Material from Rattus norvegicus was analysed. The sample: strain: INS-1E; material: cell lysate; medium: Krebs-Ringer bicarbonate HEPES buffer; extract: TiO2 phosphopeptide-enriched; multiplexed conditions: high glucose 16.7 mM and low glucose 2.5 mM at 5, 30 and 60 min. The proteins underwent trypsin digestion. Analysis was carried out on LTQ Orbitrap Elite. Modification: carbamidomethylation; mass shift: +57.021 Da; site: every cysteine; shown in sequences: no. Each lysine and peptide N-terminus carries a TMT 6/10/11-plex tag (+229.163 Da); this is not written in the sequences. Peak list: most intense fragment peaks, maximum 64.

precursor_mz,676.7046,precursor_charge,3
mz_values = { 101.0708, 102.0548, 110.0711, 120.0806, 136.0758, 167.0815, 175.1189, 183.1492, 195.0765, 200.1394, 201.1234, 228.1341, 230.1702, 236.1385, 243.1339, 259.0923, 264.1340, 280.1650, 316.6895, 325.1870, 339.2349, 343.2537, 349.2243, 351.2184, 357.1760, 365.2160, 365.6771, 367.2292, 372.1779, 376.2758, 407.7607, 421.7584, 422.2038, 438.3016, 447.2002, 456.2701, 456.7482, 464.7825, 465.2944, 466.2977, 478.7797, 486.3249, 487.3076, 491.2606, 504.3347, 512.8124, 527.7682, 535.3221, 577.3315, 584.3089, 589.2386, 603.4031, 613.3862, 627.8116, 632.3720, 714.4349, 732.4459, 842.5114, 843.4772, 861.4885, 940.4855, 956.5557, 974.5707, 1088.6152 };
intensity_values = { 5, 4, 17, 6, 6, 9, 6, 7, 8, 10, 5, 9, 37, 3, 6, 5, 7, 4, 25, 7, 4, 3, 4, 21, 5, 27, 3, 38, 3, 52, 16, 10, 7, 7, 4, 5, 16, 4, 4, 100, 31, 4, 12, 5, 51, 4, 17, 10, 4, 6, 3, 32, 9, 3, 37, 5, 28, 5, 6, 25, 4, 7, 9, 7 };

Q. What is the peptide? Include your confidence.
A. HVPS(ph)PLNLEEVQK (prob. 99%)

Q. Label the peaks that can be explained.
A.
376.2758  y1
504.3347  y2
603.4031  y3
732.4459  y4
861.4885  y5
974.5707  y6
1088.6152  y7
367.2292  b1
466.2977  b2
365.6771  b4²⁺
940.4855  b6
527.7682  b7²⁺
584.3089  b8²⁺
486.3249  y2-H2O
487.3076  y2-NH3
714.4349  y4-H2O
843.4772  y5-H2O
632.3720  b4-H3PO4
316.6895  b4-H3PO4²⁺
365.2160  b5-H3PO4²⁺
842.5114  b6-H3PO4
421.7584  b6-H3PO4²⁺
956.5557  b7-H3PO4
478.7797  b7-H3PO4²⁺
535.3221  b8-H3PO4²⁺
339.2349  a1
438.3016  a2
200.1394  int. LN-CO
228.1341  int. LN
243.1339  int. LE
259.0923  int. EE
325.1870  int. PLN
357.1760  int. NLE
372.1779  int. LEE
589.2386  int. PS(ph)PLN
101.0708  immonium Q
102.0548  immonium E
110.0711  immonium H
230.1702  whole tag

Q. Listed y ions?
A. y1, y2, y3, y4, y5, y6 and y7.

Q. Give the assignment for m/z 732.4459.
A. The peak at m/z 732.4459 belongs to y4, i.e. the last 4 residues (EVQK), charge 1+.

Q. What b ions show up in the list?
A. b1, b2, b4, b6, b7 and b8.